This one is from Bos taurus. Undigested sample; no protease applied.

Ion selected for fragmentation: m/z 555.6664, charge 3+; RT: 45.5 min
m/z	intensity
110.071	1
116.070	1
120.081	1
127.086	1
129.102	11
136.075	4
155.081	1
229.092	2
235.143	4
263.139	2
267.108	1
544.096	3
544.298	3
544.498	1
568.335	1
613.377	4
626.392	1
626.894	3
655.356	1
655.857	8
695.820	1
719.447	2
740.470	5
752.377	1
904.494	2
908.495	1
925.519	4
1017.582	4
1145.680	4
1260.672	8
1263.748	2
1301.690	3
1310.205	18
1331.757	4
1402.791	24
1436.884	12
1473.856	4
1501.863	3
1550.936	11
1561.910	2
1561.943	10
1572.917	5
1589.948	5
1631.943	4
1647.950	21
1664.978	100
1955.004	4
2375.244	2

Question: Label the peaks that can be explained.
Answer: 740.470 (y7) | 626.392 (y11²⁺) | 1436.884 (y13) | 1550.936 (y14) | 229.092 (b2) | 925.519 (b8) | 568.335 (b10²⁺) | 1263.748 (b11) | 1589.948 (b14) | 908.495 (b8-NH3) | 1473.856 (b13-NH3) | 1572.917 (b14-NH3) | 1561.943 (a14) | 1664.978 (precursor)

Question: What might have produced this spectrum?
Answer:
1. NNGKLRLEPLKLNVG - 0.99

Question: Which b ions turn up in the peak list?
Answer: b2, b8, b10, b11 and b14.